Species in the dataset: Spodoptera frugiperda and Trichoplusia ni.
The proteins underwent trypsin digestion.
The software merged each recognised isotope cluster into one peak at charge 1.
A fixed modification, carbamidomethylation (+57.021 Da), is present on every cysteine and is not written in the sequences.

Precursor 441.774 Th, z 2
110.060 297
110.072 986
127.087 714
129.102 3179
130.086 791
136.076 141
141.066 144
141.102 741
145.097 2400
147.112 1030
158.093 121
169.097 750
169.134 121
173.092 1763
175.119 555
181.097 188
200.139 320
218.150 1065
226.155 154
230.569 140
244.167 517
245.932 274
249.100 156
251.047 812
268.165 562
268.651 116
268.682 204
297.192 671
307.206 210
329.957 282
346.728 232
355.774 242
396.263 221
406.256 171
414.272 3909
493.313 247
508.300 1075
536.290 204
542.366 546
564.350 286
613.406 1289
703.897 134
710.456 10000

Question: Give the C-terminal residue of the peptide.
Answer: The residue is lysine (K).

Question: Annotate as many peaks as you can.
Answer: {"147.112": "y(1) +K", "218.150": "y(2) +A", "414.272": "y(4) +PV", "542.366": "y(5) +K", "613.406": "y(6) +A", "307.206": "y(6) 2+", "710.456": "y(7) +P", "406.256": "y(8) 2+ +T", "173.092": "b(2) +AT", "129.102": "y(1)-H2O", "130.086": "y(1)-NH3", "200.139": "y(2)-H2O", "396.263": "y(4)-H2O", "145.097": "a(2)", "141.102": "internal-PA-CO", "169.097": "internal-PA", "226.155": "internal-KP", "268.165": "internal-PVA", "297.192": "internal-PAK", "493.313": "internal-PAKPV", "564.350": "internal-PAKPVA"}

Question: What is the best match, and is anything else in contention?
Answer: {"ATPAKPVAK": "secure"}

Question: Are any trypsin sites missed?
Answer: No, none.

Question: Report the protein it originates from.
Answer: Nucleolar protein dao-5 isoform X1 (LOC118281650, A0A9R0DKC0, Spodoptera frugiperda), residues 364 to 372.